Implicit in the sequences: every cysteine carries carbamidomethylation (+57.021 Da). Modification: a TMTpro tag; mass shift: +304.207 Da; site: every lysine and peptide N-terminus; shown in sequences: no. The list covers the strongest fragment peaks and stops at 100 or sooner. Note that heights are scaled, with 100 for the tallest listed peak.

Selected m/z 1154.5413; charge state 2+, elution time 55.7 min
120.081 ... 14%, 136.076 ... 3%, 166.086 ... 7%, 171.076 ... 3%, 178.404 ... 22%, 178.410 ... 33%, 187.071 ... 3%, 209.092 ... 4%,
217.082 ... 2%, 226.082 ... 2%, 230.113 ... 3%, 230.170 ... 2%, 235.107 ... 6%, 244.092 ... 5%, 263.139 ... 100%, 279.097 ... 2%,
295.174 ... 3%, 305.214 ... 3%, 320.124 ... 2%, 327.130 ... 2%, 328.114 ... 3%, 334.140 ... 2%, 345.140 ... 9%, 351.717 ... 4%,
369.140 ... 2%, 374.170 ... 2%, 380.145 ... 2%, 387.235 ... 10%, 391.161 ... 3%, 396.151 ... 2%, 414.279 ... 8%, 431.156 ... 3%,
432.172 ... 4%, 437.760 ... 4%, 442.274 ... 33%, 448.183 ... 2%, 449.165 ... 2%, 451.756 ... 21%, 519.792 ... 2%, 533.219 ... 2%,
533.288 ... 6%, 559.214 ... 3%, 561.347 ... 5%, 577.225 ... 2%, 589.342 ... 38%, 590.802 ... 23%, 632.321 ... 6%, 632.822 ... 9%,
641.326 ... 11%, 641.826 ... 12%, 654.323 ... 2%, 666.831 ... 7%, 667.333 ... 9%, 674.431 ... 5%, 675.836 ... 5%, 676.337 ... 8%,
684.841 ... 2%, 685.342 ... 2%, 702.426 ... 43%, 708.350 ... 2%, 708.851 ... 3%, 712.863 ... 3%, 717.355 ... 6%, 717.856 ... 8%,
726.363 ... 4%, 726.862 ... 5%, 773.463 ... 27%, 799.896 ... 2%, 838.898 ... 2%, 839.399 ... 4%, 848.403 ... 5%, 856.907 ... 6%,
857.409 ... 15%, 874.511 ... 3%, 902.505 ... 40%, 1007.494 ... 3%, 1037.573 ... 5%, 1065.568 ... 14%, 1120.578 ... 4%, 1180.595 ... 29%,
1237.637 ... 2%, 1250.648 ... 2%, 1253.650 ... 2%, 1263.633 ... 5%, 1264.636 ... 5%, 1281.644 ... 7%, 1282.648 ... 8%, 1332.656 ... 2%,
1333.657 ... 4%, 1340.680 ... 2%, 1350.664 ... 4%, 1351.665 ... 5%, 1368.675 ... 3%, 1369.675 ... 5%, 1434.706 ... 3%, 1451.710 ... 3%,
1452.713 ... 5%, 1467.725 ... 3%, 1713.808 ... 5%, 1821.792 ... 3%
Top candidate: HFIAEYDTSTQDFGEPF [0.99]
Modifications: only the fixed ones | Calculated mass: 2307.0656 Da | Error: +1.0 ppm | Intensity explained: 67% | Cleavages seen: 12 of 16 | Organism: Homo sapiens | Stretches of unproven order: T10-D12, F13-E15
Peak identities:
120.081 F immonium
136.076 Y immonium
166.086 y1
187.071 internal GE
217.082 internal DT
230.113 internal TQ
244.092 internal QD
263.139 y2
279.097 internal YD
305.214 intact tag
320.124 internal DFG
327.130 internal TQD-H2O
334.140 internal FGE
345.140 internal TQD
374.170 y3-H2O
380.145 internal YDT
391.161 internal QDF
414.279 a1
432.172 internal STQD
442.274 b1
448.183 internal QDFG
449.165 internal DFGE
561.347 a2
589.342 b2
632.321 b8-H2O++
632.822 b8-H2O++ isotope
641.326 b8++
641.826 b8++ isotope
674.431 a3
675.836 b9-H2O++
676.337 b9-H2O++ isotope
684.841 b9++
685.342 b9++ isotope
702.426 b3
726.363 b10-H2O++
726.862 b10-H2O++ isotope
773.463 b4
856.907 b12++
874.511 a5
902.505 b5
1037.573 a6
1065.568 b6
1180.595 b7
1253.650 a8
1263.633 b8-H2O
1264.636 b8-H2O isotope
1281.644 b8
1282.648 b8 isotope
1340.680 a9
1350.664 b9-H2O
1351.665 b9-H2O isotope
1368.675 b9
1451.710 b10-H2O
1452.713 b10-H2O isotope

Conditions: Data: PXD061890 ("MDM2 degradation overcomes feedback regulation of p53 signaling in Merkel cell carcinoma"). Sample: Homo sapiens. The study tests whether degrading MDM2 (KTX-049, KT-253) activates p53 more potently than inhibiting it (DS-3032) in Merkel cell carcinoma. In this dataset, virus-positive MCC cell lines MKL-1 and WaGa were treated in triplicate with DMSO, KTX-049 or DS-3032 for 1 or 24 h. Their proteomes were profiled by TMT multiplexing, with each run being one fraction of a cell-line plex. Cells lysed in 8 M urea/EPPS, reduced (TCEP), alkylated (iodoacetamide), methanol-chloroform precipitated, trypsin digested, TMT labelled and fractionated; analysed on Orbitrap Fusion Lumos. enzyme=trypsin. Mass spectrometer: Orbitrap Fusion Lumos. Fragmentation method: HCD.